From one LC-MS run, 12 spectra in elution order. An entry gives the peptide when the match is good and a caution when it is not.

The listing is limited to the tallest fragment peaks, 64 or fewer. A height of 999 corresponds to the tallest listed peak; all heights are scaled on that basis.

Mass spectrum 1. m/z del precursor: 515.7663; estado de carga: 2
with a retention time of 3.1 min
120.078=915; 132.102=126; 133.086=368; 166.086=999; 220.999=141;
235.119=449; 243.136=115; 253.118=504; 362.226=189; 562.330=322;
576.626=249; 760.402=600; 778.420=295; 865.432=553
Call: HPTIISESF
Confidence: very high, 99%
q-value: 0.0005
Observed mass: 1029.518 Da
Fragment assignments:
120.078=915 <Imm-F>; 132.102=126 <?>; 133.086=368 <?>; 166.086=999 <y1>; 220.999=141 <?>;
235.119=449 <b2>; 243.136=115 <?>; 253.118=504 <y2>; 362.226=189 <?>; 562.330=322 <b5>;
576.626=249 <?>; 760.402=600 <b7-H2O>; 778.420=295 <b7>; 865.432=553 <b8>

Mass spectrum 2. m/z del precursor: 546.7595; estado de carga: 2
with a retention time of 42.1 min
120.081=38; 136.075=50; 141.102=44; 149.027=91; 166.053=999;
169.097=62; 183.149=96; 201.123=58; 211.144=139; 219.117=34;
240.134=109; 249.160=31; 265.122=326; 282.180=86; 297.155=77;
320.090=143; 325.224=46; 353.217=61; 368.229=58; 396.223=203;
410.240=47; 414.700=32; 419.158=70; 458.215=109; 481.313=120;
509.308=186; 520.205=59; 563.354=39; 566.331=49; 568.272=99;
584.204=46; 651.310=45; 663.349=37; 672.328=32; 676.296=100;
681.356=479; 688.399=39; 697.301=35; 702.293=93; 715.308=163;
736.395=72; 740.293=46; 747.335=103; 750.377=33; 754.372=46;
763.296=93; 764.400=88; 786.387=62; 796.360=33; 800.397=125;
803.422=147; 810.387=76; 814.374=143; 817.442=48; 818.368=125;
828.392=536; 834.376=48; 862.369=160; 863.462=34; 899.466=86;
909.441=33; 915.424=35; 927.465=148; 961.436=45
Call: LPNAMAISEM(ox)
Confidence: very low, 20%
Alternatives: YTYERTLM(ox) [very low, 20%]
More than one sequence is compatible with the scan.
Observed mass: 1091.504 Da
Fragment assignments for the leading candidate:
120.081=38 <?>; 136.075=50 <?>; 141.102=44 <?>; 149.027=91 <?>; 166.053=999 <y1>;
169.097=62 <?>; 183.149=96 <a2>; 201.123=58 <?>; 211.144=139 <b2>; 219.117=34 <?>;
240.134=109 <?>; 249.160=31 <?>; 265.122=326 <?>; 282.180=86 <?>; 297.155=77 <?>;
320.090=143 <?>; 325.224=46 <?>; 353.217=61 <?>; 368.229=58 <a4>; 396.223=203 <b4>;
410.240=47 <?>; 414.700=32 <?>; 419.158=70 <?>; 458.215=109 <?>; 481.313=120 <?>;
509.308=186 <?>; 520.205=59 <?>; 563.354=39 <?>; 566.331=49 <?>; 568.272=99 <?>;
584.204=46 <?>; 651.310=45 <?>; 663.349=37 <?>; 672.328=32 <?>; 676.296=100 <?>;
681.356=479 <?>; 688.399=39 <?>; 697.301=35 <?>; 702.293=93 <?>; 715.308=163 <?>;
736.395=72 <?>; 740.293=46 <?>; 747.335=103 <?>; 750.377=33 <?>; 754.372=46 <?>;
763.296=93 <?>; 764.400=88 <?>; 786.387=62 <?>; 796.360=33 <?>; 800.397=125 <?>;
803.422=147 <?>; 810.387=76 <?>; 814.374=143 <?>; 817.442=48 <?>; 818.368=125 <y8-CH4SO>;
828.392=536 <?>; 834.376=48 <?>; 862.369=160 <?>; 863.462=34 <?>; 899.466=86 <a9>;
909.441=33 <b9-H2O>; 915.424=35 <y9-CH4SO>; 927.465=148 <b9>; 961.436=45 <?>

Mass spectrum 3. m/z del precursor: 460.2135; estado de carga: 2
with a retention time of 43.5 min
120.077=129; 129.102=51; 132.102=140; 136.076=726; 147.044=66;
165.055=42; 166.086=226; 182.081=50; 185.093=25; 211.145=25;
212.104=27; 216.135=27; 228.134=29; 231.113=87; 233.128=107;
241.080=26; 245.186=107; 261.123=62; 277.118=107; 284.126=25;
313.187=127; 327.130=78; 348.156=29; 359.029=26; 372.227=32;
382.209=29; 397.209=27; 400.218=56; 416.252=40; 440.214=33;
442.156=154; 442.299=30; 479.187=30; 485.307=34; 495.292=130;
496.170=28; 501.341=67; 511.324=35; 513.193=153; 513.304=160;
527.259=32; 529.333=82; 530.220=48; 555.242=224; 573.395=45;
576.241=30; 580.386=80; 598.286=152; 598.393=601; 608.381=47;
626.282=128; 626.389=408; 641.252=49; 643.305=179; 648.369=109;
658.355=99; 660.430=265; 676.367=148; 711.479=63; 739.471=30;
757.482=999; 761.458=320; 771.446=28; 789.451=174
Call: IPNDDAQF
Confidence: low, 55%
Alternatives: LPNDDAQF [very low, 35%]
The I/L forms fit the peaks equally well.
Observed mass: 918.412 Da
Fragment assignments for the leading candidate:
120.077=129 <?>; 129.102=51 <?>; 132.102=140 <?>; 136.076=726 <?>; 147.044=66 <?>;
165.055=42 <?>; 166.086=226 <y1>; 182.081=50 <?>; 185.093=25 <?>; 211.145=25 <b2>;
212.104=27 <?>; 216.135=27 <?>; 228.134=29 <?>; 231.113=87 <?>; 233.128=107 <?>;
241.080=26 <?>; 245.186=107 <?>; 261.123=62 <?>; 277.118=107 <y2-NH3>; 284.126=25 <?>;
313.187=127 <?>; 327.130=78 <?>; 348.156=29 <y3-NH3>; 359.029=26 <?>; 372.227=32 <?>;
382.209=29 <?>; 397.209=27 <?>; 400.218=56 <?>; 416.252=40 <?>; 440.214=33 <b4>;
442.156=154 <?>; 442.299=30 <?>; 479.187=30 <?>; 485.307=34 <?>; 495.292=130 <?>;
496.170=28 <?>; 501.341=67 <?>; 511.324=35 <?>; 513.193=153 <?>; 513.304=160 <?>;
527.259=32 <?>; 529.333=82 <?>; 530.220=48 <?>; 555.242=224 <b5>; 573.395=45 <?>;
576.241=30 <?>; 580.386=80 <?>; 598.286=152 <a6>; 598.393=601 <?>; 608.381=47 <?>;
626.282=128 <b6>; 626.389=408 <?>; 641.252=49 <?>; 643.305=179 <?>; 648.369=109 <?>;
658.355=99 <?>; 660.430=265 <?>; 676.367=148 <?>; 711.479=63 <?>; 739.471=30 <?>;
757.482=999 <?>; 761.458=320 <?>; 771.446=28 <?>; 789.451=174 <?>
Probable co-eluting peptide: YPSKSIIL, charge 2, m/z 460.78; its peaks: y1 132.10, y2 245.19, b2 261.12, y5 573.40, y6 660.43, b6 676.37, y7 757.48, b7 789.45

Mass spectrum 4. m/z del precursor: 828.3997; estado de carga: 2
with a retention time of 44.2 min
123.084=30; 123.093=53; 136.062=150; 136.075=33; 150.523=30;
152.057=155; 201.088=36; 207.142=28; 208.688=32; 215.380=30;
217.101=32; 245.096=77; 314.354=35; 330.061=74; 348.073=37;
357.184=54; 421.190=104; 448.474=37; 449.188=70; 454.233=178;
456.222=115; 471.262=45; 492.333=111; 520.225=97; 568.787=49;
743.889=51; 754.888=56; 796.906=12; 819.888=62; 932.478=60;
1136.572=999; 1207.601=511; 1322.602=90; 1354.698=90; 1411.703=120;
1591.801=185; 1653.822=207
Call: M(ox)PGFAPLTSRGSQQY
Confidence: high, 90%
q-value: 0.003
Observed mass: 1654.785 Da
Fragment assignments:
123.084=30 <?>; 123.093=53 <?>; 136.062=150 <?>; 136.075=33 <Imm-Y>; 150.523=30 <?>;
152.057=155 <?>; 201.088=36 <?>; 207.142=28 <?>; 208.688=32 <?>; 215.380=30 <?>;
217.101=32 <a2>; 245.096=77 <b2>; 314.354=35 <?>; 330.061=74 <?>; 348.073=37 <?>;
357.184=54 <?>; 421.190=104 <a4>; 448.474=37 <?>; 449.188=70 <b4>; 454.233=178 <?>;
456.222=115 <b5-CH4SO>; 471.262=45 <?>; 492.333=111 <?>; 520.225=97 <b5>; 568.787=49 <y10^2>;
743.889=51 <?>; 754.888=56 <y14^2>; 796.906=12 <?>; 819.888=62 <precursor-NH3^2>; 932.478=60 <?>;
1136.572=999 <y10>; 1207.601=511 <y11>; 1322.602=90 <?>; 1354.698=90 <y12>; 1411.703=120 <y13>;
1591.801=185 <?>; 1653.822=207 <?>

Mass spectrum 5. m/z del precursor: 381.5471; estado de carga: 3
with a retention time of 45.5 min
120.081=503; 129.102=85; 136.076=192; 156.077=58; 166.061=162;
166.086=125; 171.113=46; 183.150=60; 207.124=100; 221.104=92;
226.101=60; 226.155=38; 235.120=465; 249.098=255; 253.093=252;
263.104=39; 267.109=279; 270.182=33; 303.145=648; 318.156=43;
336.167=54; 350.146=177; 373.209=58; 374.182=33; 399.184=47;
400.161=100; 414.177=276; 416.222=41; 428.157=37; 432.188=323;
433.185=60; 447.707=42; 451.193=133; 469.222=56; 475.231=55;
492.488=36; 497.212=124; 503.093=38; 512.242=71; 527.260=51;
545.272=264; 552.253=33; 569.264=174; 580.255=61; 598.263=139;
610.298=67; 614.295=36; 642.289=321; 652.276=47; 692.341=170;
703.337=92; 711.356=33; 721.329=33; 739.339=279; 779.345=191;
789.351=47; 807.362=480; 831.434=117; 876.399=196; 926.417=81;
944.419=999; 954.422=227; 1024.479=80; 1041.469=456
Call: TPIKDLTAHF
Confidence: very high, 99%
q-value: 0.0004
Observed mass: 1141.619 Da
Fragment assignments:
120.081=503 <Imm-F>; 129.102=85 <?>; 136.076=192 <?>; 156.077=58 <?>; 166.061=162 <?>;
166.086=125 <y1>; 171.113=46 <a2>; 183.150=60 <?>; 207.124=100 <?>; 221.104=92 <?>;
226.101=60 <?>; 226.155=38 <?>; 235.120=465 <?>; 249.098=255 <?>; 253.093=252 <?>;
263.104=39 <?>; 267.109=279 <?>; 270.182=33 <?>; 303.145=648 <y2>; 318.156=43 <?>;
336.167=54 <?>; 350.146=177 <?>; 373.209=58 <?>; 374.182=33 <y3>; 399.184=47 <?>;
400.161=100 <?>; 414.177=276 <?>; 416.222=41 <y7^2>; 428.157=37 <?>; 432.188=323 <?>;
433.185=60 <?>; 447.707=42 <?>; 451.193=133 <?>; 469.222=56 <?>; 475.231=55 <y4>;
492.488=36 <?>; 497.212=124 <?>; 503.093=38 <?>; 512.242=71 <?>; 527.260=51 <?>;
545.272=264 <?>; 552.253=33 <?>; 569.264=174 <?>; 580.255=61 <?>; 598.263=139 <?>;
610.298=67 <?>; 614.295=36 <?>; 642.289=321 <?>; 652.276=47 <?>; 692.341=170 <?>;
703.337=92 <y6>; 711.356=33 <?>; 721.329=33 <?>; 739.339=279 <?>; 779.345=191 <?>;
789.351=47 <?>; 807.362=480 <?>; 831.434=117 <y7>; 876.399=196 <?>; 926.417=81 <?>;
944.419=999 <?>; 954.422=227 <?>; 1024.479=80 <?>; 1041.469=456 <?>
Probable co-eluting peptide: TPHDFIEHF, charge 3, m/z 381.52; its peaks: b3 336.17, y3 432.19, b4 451.19, y4 545.27, b5 598.26, y5 692.34, y6 807.36

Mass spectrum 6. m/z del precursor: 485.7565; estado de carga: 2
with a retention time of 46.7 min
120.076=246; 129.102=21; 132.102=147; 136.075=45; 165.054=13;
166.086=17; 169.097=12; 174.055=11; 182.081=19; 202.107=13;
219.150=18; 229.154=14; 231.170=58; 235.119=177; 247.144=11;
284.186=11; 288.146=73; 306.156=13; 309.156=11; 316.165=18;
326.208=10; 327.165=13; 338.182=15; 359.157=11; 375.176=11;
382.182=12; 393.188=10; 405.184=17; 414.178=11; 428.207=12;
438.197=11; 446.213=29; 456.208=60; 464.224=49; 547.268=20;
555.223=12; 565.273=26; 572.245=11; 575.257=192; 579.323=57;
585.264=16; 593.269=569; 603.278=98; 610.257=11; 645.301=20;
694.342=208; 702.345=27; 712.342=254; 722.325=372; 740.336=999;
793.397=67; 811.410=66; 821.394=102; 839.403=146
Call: HPASAEFVL
Confidence: very high, 99%
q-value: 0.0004
Observed mass: 969.498 Da
Fragment assignments:
120.076=246 <?>; 129.102=21 <?>; 132.102=147 <y1>; 136.075=45 <?>; 165.054=13 <?>;
166.086=17 <?>; 169.097=12 <int(PA)>; 174.055=11 <?>; 182.081=19 <?>; 202.107=13 <?>;
219.150=18 <int(FV-CO)>; 229.154=14 <?>; 231.170=58 <y2>; 235.119=177 <b2>; 247.144=11 <int(FV)>;
284.186=11 <?>; 288.146=73 <b3-H2O>; 306.156=13 <b3>; 309.156=11 <?>; 316.165=18 <?>;
326.208=10 <?>; 327.165=13 <int(PASA)>; 338.182=15 <?>; 359.157=11 <int(ASAE)>; 375.176=11 <b4-H2O>;
382.182=12 <?>; 393.188=10 <b4>; 405.184=17 <?>; 414.178=11 <?>; 428.207=12 <?>;
438.197=11 <?>; 446.213=29 <b5-H2O>; 456.208=60 <int(PASAE)>; 464.224=49 <b5>; 547.268=20 <?>;
555.223=12 <?>; 565.273=26 <a6>; 572.245=11 <?>; 575.257=192 <b6-H2O>; 579.323=57 <?>;
585.264=16 <?>; 593.269=569 <b6>; 603.278=98 <int(PASAEF)>; 610.257=11 <?>; 645.301=20 <?>;
694.342=208 <?>; 702.345=27 <?>; 712.342=254 <a7>; 722.325=372 <b7-H2O>; 740.336=999 <b7>;
793.397=67 <?>; 811.410=66 <a8>; 821.394=102 <b8-H2O>; 839.403=146 <b8>

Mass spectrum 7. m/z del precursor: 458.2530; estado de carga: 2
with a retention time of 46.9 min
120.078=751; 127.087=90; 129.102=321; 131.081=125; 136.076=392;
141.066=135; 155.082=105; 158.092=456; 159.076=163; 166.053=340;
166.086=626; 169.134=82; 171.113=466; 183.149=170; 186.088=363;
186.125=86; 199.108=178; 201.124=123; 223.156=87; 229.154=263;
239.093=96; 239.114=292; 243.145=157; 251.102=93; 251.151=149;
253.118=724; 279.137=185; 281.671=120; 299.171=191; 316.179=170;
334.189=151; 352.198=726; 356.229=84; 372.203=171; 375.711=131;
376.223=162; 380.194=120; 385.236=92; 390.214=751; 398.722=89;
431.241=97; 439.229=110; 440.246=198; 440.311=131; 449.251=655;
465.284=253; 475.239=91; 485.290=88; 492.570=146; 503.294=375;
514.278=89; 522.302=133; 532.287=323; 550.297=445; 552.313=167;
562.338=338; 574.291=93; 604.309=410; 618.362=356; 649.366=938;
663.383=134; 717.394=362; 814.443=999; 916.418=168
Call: TPITHISF
Confidence: very high, 99%
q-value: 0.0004
Observed mass: 914.491 Da
Fragment assignments:
120.078=751 <?>; 127.087=90 <?>; 129.102=321 <?>; 131.081=125 <?>; 136.076=392 <?>;
141.066=135 <?>; 155.082=105 <?>; 158.092=456 <?>; 159.076=163 <?>; 166.053=340 <?>;
166.086=626 <y1>; 169.134=82 <?>; 171.113=466 <a2>; 183.149=170 <?>; 186.088=363 <?>;
186.125=86 <?>; 199.108=178 <b2>; 201.124=123 <?>; 223.156=87 <?>; 229.154=263 <?>;
239.093=96 <?>; 239.114=292 <?>; 243.145=157 <?>; 251.102=93 <?>; 251.151=149 <?>;
253.118=724 <y2>; 279.137=185 <?>; 281.671=120 <?>; 299.171=191 <?>; 316.179=170 <?>;
334.189=151 <int(ITH-H2O)>; 352.198=726 <int(ITH)>; 356.229=84 <?>; 372.203=171 <?>; 375.711=131 <b7^2>;
376.223=162 <?>; 380.194=120 <?>; 385.236=92 <?>; 390.214=751 <?>; 398.722=89 <y7-H2O^2>;
431.241=97 <?>; 439.229=110 <int(THIS)>; 440.246=198 <?>; 440.311=131 <?>; 449.251=655 <int(PITH)>;
465.284=253 <int(ITHI)>; 475.239=91 <?>; 485.290=88 <?>; 492.570=146 <?>; 503.294=375 <?>;
514.278=89 <?>; 522.302=133 <a5>; 532.287=323 <b5-H2O>; 550.297=445 <b5>; 552.313=167 <?>;
562.338=338 <int(PITHI)>; 574.291=93 <?>; 604.309=410 <y5>; 618.362=356 <?>; 649.366=938 <int(PITHIS)>;
663.383=134 <b6>; 717.394=362 <y6>; 814.443=999 <y7>; 916.418=168 <?>

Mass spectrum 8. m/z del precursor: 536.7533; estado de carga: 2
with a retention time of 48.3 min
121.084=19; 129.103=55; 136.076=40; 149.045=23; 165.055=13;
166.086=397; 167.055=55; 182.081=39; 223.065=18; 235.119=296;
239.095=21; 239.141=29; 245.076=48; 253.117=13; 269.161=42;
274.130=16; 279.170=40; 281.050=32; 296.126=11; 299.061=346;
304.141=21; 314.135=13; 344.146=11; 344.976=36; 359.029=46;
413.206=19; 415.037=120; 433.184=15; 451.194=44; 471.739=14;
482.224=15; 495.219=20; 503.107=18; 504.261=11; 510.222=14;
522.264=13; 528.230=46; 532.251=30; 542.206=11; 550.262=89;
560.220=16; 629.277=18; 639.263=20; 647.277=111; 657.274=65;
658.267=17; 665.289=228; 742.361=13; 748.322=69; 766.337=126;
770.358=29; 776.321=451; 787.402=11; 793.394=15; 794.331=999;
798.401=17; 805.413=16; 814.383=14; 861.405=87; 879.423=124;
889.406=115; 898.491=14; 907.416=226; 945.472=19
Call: HPSEVDEIF
Confidence: very high, 99%
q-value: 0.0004
Observed mass: 1071.492 Da
Fragment assignments:
121.084=19 <?>; 129.103=55 <?>; 136.076=40 <?>; 149.045=23 <?>; 165.055=13 <?>;
166.086=397 <y1>; 167.055=55 <?>; 182.081=39 <?>; 223.065=18 <?>; 235.119=296 <b2>;
239.095=21 <?>; 239.141=29 <?>; 245.076=48 <int(DE)>; 253.117=13 <?>; 269.161=42 <?>;
274.130=16 <?>; 279.170=40 <y2>; 281.050=32 <?>; 296.126=11 <int(PSE-H2O)>; 299.061=346 <?>;
304.141=21 <b3-H2O>; 314.135=13 <int(PSE)>; 344.146=11 <int(EVD)>; 344.976=36 <?>; 359.029=46 <?>;
413.206=19 <int(PSEV)>; 415.037=120 <?>; 433.184=15 <b4-H2O>; 451.194=44 <b4>; 471.739=14 <?>;
482.224=15 <?>; 495.219=20 <?>; 503.107=18 <?>; 504.261=11 <?>; 510.222=14 <?>;
522.264=13 <a5>; 528.230=46 <int(PSEVD)>; 532.251=30 <b5-H2O>; 542.206=11 <?>; 550.262=89 <b5>;
560.220=16 <?>; 629.277=18 <?>; 639.263=20 <?>; 647.277=111 <b6-H2O>; 657.274=65 <int(PSEVDE)>;
658.267=17 <?>; 665.289=228 <b6>; 742.361=13 <?>; 748.322=69 <?>; 766.337=126 <a7>;
770.358=29 <?>; 776.321=451 <b7-H2O>; 787.402=11 <?>; 793.394=15 <?>; 794.331=999 <b7>;
798.401=17 <?>; 805.413=16 <?>; 814.383=14 <?>; 861.405=87 <?>; 879.423=124 <a8>;
889.406=115 <b8-H2O>; 898.491=14 <?>; 907.416=226 <b8>; 945.472=19 <?>

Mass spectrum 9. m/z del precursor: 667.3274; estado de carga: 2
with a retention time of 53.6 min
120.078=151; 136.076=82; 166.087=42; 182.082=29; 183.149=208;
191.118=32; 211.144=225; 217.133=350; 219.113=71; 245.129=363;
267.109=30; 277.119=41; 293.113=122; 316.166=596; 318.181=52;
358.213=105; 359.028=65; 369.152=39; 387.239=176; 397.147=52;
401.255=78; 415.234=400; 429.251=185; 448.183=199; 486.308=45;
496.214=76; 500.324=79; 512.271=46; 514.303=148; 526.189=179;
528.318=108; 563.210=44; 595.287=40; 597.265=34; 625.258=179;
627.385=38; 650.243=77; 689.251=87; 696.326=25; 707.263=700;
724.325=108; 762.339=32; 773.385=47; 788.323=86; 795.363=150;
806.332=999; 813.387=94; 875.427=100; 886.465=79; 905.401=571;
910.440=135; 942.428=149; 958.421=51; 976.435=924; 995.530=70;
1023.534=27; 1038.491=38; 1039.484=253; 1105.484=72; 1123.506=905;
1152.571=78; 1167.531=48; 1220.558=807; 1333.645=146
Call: IPFAVVGSDHEY
Confidence: very high, 99%
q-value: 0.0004
Observed mass: 1332.640 Da
Fragment assignments:
120.078=151 <?>; 136.076=82 <Imm-Y>; 166.087=42 <?>; 182.082=29 <y1>; 183.149=208 <a2>;
191.118=32 <int(FA-CO)>; 211.144=225 <b2>; 217.133=350 <int(PF-CO)>; 219.113=71 <int(FA)>; 245.129=363 <int(PF)>;
267.109=30 <int(HE)>; 277.119=41 <?>; 293.113=122 <y2-H2O>; 316.166=596 <int(PFA)>; 318.181=52 <int(FAV)>;
358.213=105 <b3>; 359.028=65 <?>; 369.152=39 <?>; 387.239=176 <?>; 397.147=52 <int(GSDH)>;
401.255=78 <a4>; 415.234=400 <int(PFAV)>; 429.251=185 <b4>; 448.183=199 <y3>; 486.308=45 <?>;
496.214=76 <?>; 500.324=79 <a5>; 512.271=46 <b10^2>; 514.303=148 <int(PFAVV)>; 526.189=179 <?>;
528.318=108 <b5>; 563.210=44 <y4>; 595.287=40 <?>; 597.265=34 <?>; 625.258=179 <?>;
627.385=38 <b6>; 650.243=77 <y5>; 689.251=87 <y6-H2O>; 696.326=25 <?>; 707.263=700 <y6>;
724.325=108 <?>; 762.339=32 <?>; 773.385=47 <?>; 788.323=86 <y7-H2O>; 795.363=150 <?>;
806.332=999 <y7>; 813.387=94 <?>; 875.427=100 <?>; 886.465=79 <b9>; 905.401=571 <y8>;
910.440=135 <?>; 942.428=149 <?>; 958.421=51 <y9-H2O>; 976.435=924 <y9>; 995.530=70 <a10>;
1023.534=27 <b10>; 1038.491=38 <?>; 1039.484=253 <?>; 1105.484=72 <?>; 1123.506=905 <y10>;
1152.571=78 <b11>; 1167.531=48 <?>; 1220.558=807 <y11>; 1333.645=146 <precursor>

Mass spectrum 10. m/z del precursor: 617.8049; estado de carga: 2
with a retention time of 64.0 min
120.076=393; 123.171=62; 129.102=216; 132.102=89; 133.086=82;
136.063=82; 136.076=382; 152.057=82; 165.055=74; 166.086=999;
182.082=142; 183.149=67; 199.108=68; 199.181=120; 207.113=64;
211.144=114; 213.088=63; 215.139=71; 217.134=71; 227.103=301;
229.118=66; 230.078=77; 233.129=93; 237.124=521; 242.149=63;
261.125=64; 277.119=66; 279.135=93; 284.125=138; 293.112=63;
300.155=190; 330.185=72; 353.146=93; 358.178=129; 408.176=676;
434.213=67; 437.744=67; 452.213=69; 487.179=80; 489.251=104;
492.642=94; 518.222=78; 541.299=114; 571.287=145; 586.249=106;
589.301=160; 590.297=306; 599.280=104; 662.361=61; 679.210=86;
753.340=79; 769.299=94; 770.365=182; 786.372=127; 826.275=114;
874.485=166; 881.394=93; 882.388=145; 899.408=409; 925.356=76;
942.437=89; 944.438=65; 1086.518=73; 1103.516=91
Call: LADLQNDEVAF
Confidence: very high, 99%
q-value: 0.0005
Observed mass: 1233.595 Da
Fragment assignments:
120.076=393 <?>; 123.171=62 <?>; 129.102=216 <?>; 132.102=89 <?>; 133.086=82 <?>;
136.063=82 <?>; 136.076=382 <?>; 152.057=82 <?>; 165.055=74 <?>; 166.086=999 <y1>;
182.082=142 <?>; 183.149=67 <?>; 199.108=68 <?>; 199.181=120 <?>; 207.113=64 <?>;
211.144=114 <?>; 213.088=63 <?>; 215.139=71 <?>; 217.134=71 <?>; 227.103=301 <?>;
229.118=66 <?>; 230.078=77 <?>; 233.129=93 <?>; 237.124=521 <y2>; 242.149=63 <?>;
261.125=64 <?>; 277.119=66 <?>; 279.135=93 <?>; 284.125=138 <?>; 293.112=63 <?>;
300.155=190 <b3>; 330.185=72 <?>; 353.146=93 <?>; 358.178=129 <?>; 408.176=676 <?>;
434.213=67 <?>; 437.744=67 <?>; 452.213=69 <?>; 487.179=80 <int(QNDE)>; 489.251=104 <?>;
492.642=94 <?>; 518.222=78 <?>; 541.299=114 <b5>; 571.287=145 <?>; 586.249=106 <?>;
589.301=160 <?>; 590.297=306 <?>; 599.280=104 <?>; 662.361=61 <?>; 679.210=86 <?>;
753.340=79 <b7-NH3>; 769.299=94 <?>; 770.365=182 <b7>; 786.372=127 <?>; 826.275=114 <?>;
874.485=166 <?>; 881.394=93 <b8-H2O>; 882.388=145 <b8-NH3>; 899.408=409 <b8>; 925.356=76 <?>;
942.437=89 <?>; 944.438=65 <?>; 1086.518=73 <?>; 1103.516=91 <?>

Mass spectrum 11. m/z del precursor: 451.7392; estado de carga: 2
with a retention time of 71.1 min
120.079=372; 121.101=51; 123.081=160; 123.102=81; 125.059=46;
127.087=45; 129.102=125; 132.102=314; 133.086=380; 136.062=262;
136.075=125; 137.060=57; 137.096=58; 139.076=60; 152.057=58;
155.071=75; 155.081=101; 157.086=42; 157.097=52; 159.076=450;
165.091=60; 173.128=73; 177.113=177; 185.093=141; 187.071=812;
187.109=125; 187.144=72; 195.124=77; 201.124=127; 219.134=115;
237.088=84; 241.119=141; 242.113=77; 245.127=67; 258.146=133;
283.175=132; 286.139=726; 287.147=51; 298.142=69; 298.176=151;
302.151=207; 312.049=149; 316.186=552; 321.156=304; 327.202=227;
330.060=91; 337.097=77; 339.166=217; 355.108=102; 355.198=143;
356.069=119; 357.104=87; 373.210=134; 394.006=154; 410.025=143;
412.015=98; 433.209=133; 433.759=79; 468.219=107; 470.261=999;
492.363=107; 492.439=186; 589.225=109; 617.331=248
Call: DAVFPGPSL
Confidence: very high, 99%
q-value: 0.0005
Observed mass: 901.464 Da
Fragment assignments:
120.079=372 <Imm-F>; 121.101=51 <?>; 123.081=160 <?>; 123.102=81 <?>; 125.059=46 <?>;
127.087=45 <int(PG-CO)>; 129.102=125 <?>; 132.102=314 <y1>; 133.086=380 <?>; 136.062=262 <?>;
136.075=125 <?>; 137.060=57 <?>; 137.096=58 <?>; 139.076=60 <?>; 152.057=58 <?>;
155.071=75 <?>; 155.081=101 <int(PG)>; 157.086=42 <?>; 157.097=52 <int(PS-CO)>; 159.076=450 <a2>;
165.091=60 <?>; 173.128=73 <?>; 177.113=177 <?>; 185.093=141 <int(PS)>; 187.071=812 <b2>;
187.109=125 <?>; 187.144=72 <?>; 195.124=77 <?>; 201.124=127 <y2-H2O>; 219.134=115 <y2>;
237.088=84 <?>; 241.119=141 <?>; 242.113=77 <int(GPS)>; 245.127=67 <int(FP)>; 258.146=133 <a3>;
283.175=132 <?>; 286.139=726 <b3>; 287.147=51 <?>; 298.142=69 <?>; 298.176=151 <y3-H2O>;
302.151=207 <int(FPG)>; 312.049=149 <?>; 316.186=552 <y3>; 321.156=304 <?>; 327.202=227 <?>;
330.060=91 <?>; 337.097=77 <?>; 339.166=217 <int(PGPS)>; 355.108=102 <?>; 355.198=143 <y4-H2O>;
356.069=119 <?>; 357.104=87 <?>; 373.210=134 <y4>; 394.006=154 <?>; 410.025=143 <?>;
412.015=98 <?>; 433.209=133 <b4>; 433.759=79 <?>; 468.219=107 <?>; 470.261=999 <y5>;
492.363=107 <?>; 492.439=186 <?>; 589.225=109 <?>; 617.331=248 <y6>

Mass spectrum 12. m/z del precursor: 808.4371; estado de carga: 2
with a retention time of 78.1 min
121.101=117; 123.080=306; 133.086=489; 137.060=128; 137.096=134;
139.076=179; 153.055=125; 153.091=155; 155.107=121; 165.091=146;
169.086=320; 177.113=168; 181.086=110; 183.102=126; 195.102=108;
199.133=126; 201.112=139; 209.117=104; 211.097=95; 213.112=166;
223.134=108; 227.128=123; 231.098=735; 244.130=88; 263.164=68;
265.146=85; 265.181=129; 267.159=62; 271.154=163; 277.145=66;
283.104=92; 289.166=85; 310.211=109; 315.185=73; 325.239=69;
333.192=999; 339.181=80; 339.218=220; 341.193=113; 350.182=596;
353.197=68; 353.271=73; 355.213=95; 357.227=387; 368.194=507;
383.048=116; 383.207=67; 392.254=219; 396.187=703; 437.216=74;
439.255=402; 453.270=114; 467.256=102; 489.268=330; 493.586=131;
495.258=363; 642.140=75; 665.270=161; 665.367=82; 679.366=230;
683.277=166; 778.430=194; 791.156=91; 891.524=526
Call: (pyro)-QNGIVPIVEPEILPD
Confidence: high, 90%
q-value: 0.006
Observed mass: 1614.860 Da
Fragment assignments:
121.101=117 <?>; 123.080=306 <?>; 133.086=489 <?>; 137.060=128 <?>; 137.096=134 <?>;
139.076=179 <?>; 153.055=125 <?>; 153.091=155 <?>; 155.107=121 <?>; 165.091=146 <?>;
169.086=320 <?>; 177.113=168 <?>; 181.086=110 <?>; 183.102=126 <?>; 195.102=108 <?>;
199.133=126 <?>; 201.112=139 <?>; 209.117=104 <?>; 211.097=95 <?>; 213.112=166 <?>;
223.134=108 <?>; 227.128=123 <?>; 231.098=735 <y2>; 244.130=88 <?>; 263.164=68 <?>;
265.146=85 <?>; 265.181=129 <?>; 267.159=62 <?>; 271.154=163 <?>; 277.145=66 <?>;
283.104=92 <b3>; 289.166=85 <?>; 310.211=109 <?>; 315.185=73 <?>; 325.239=69 <?>;
333.192=999 <?>; 339.181=80 <?>; 339.218=220 <?>; 341.193=113 <?>; 350.182=596 <?>;
353.197=68 <?>; 353.271=73 <?>; 355.213=95 <?>; 357.227=387 <?>; 368.194=507 <a4>;
383.048=116 <?>; 383.207=67 <?>; 392.254=219 <?>; 396.187=703 <b4>; 437.216=74 <?>;
439.255=402 <y4-H2O>; 453.270=114 <?>; 467.256=102 <?>; 489.268=330 <?>; 493.586=131 <?>;
495.258=363 <b5>; 642.140=75 <?>; 665.270=161 <?>; 665.367=82 <?>; 679.366=230 <?>;
683.277=166 <?>; 778.430=194 <?>; 791.156=91 <?>; 891.524=526 <?>

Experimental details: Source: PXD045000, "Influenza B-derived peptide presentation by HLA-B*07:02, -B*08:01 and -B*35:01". Biological source: Homo sapiens. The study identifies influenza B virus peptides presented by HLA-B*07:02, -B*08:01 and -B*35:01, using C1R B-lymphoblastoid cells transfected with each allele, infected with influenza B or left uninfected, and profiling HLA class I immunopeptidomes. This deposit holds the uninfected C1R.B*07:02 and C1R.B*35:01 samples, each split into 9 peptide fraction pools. The peptides went into the measurement without being digested by a protease. Acquired on Q Exactive.